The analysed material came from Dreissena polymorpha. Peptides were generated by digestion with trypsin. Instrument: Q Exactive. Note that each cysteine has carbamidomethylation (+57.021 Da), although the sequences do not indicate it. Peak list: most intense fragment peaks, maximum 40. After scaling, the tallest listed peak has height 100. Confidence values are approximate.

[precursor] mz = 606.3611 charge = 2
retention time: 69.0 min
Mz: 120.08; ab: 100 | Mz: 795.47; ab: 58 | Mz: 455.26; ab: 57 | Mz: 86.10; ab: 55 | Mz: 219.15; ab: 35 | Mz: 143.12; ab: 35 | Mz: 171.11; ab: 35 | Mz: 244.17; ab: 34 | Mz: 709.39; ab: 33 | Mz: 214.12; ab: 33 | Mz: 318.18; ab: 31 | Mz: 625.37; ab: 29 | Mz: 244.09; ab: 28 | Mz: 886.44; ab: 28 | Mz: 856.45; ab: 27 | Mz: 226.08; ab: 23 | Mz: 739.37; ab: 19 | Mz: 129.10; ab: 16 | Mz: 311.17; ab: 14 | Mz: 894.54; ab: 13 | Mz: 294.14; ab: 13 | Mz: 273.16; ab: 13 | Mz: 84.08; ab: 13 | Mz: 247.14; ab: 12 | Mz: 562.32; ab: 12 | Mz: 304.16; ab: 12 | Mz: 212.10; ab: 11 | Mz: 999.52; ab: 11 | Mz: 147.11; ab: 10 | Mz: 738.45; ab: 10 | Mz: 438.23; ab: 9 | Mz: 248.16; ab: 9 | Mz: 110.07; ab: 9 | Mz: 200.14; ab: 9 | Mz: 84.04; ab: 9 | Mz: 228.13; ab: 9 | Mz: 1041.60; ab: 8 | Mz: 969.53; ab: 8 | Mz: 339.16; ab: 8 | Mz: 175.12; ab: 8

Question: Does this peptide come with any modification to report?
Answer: No modification to report.

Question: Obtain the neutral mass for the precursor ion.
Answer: Take the m/z, subtract 1.00728, multiply what remains by 2, and you get 1210.708 Da.

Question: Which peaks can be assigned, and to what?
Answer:
- y(1) +K, 147.11
- y(2) +P, 244.17
- y(4) +PN, 455.26
- y(6) +GL, 625.37
- y(7) +I, 738.45
- y(8) +G, 795.47
- y(9) +V, 894.54
- y(10) +F, 1041.60
- b(2) +AV, 171.11
- b(3) +F, 318.18
- y(1)-H2O, 129.10
- y(4)-NH3, 438.23
- a(2), 143.12
- internal-PN, 212.10
- internal-VF-CO, 219.15
- internal-GIG, 228.13
- internal-VF, 247.14
- internal-FVG, 304.16
- imm(K-NH3), 84.08
- imm(L/I), 86.10
- imm(F), 120.08

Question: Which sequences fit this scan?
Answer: AVFVGIGLPNPK
Reliability: 0.99
Looks chimeric with: ENIFFNSLTK/2 at m/z 606.82, with b(2) 244.09, y(2) 248.16, y(5) 562.32, y(6) 709.39, y(7) 856.45, y(8) 969.53